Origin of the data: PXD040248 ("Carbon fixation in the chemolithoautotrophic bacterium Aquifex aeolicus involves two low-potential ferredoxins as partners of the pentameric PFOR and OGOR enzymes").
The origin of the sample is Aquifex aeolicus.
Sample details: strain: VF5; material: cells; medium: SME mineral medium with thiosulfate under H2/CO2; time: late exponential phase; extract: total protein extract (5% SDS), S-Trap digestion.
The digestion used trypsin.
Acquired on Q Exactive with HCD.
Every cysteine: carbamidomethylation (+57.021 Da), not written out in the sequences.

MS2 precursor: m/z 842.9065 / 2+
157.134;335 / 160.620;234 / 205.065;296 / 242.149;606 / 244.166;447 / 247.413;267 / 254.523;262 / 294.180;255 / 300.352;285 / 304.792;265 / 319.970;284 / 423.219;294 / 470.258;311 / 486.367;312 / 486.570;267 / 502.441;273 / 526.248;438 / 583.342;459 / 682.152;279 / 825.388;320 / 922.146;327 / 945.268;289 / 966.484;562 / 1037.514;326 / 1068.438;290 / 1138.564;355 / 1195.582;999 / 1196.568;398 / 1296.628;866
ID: LAGM[Oxidation]TGTAETEALEFK, 0.99
Molecular formula: C72H117N17O27S
Bond coverage: 8 of 15
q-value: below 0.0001
Taxon: Aquifex aeolicus
Residues the ladder does not order: L1-G3, E9-L13, F15-K16
Ion assignments:
157.134 a(2)+
205.065 internal-GM[Oxidation]
242.149 b(3)+
294.180 y(2)+
423.219 y(3)+
966.484 y(8)+
1037.514 y(9)+
1138.564 y(10)+
1195.582 y(11)+
1296.628 y(12)+